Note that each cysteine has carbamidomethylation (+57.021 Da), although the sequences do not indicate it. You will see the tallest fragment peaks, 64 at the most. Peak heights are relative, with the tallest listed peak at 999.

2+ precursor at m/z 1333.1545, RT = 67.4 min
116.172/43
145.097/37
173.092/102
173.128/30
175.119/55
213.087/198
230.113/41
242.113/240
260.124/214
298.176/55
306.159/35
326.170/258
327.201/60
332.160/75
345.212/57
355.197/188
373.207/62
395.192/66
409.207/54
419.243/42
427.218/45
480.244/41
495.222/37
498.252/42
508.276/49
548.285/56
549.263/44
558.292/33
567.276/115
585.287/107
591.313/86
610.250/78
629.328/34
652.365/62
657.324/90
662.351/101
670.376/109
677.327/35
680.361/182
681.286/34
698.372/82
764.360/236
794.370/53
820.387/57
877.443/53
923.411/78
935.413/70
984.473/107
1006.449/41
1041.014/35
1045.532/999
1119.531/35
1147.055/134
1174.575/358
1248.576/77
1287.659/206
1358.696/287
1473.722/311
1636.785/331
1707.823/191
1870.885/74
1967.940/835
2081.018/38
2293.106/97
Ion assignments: 175.119 (y1); 306.159 (y2); 419.243 (y3); 548.285 (y4); 677.327 (y5); 764.360 (y6); 877.443 (y7); 1045.532 (y9); 1174.575 (y10); 1287.659 (y11); 1358.696 (y12); 1473.722 (y13); 1636.785 (y14); 1707.823 (y15); 1870.885 (y16); 1967.940 (y17); 984.473 (y17^2); 2081.018 (y18); 1041.014 (y18^2); 2293.106 (y20); 1147.055 (y20^2); 173.092 (b2); 260.124 (b3); 373.207 (b4); 585.287 (b6); 698.372 (b7); 242.113 (b3-H2O); 355.197 (b4-H2O); 567.276 (b6-H2O); 680.361 (b7-H2O); 145.097 (a2); 345.212 (a4); 670.376 (a7); 213.087 (int PD); 298.176 (int SLP); 326.170 (int LPD); 332.160 (int PYA); 495.222 (int PYAY); 498.252 (int PAISE); 610.250 (int PYAYD); 657.324 (int PDLPYA); 681.286 (int PYAYDA)
Peptide call: TASLPDLPYAYDALEPAISEEIMR
How sure: secure, 99%
Modifications: none; Molecular formula: C119H185N27O40S; Intensity explained: 85%; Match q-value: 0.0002

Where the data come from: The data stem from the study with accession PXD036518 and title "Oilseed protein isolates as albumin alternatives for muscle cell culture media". Sample details: organism: Brassica napus; material: rapeseed protein isolate; extract: alkaline extraction, acid precipitation, soluble at pH 7.2, ultrafiltration 3 kDa. Protease: trypsin. Spectra from Orbitrap Exploris 480, fragmentation method HCD.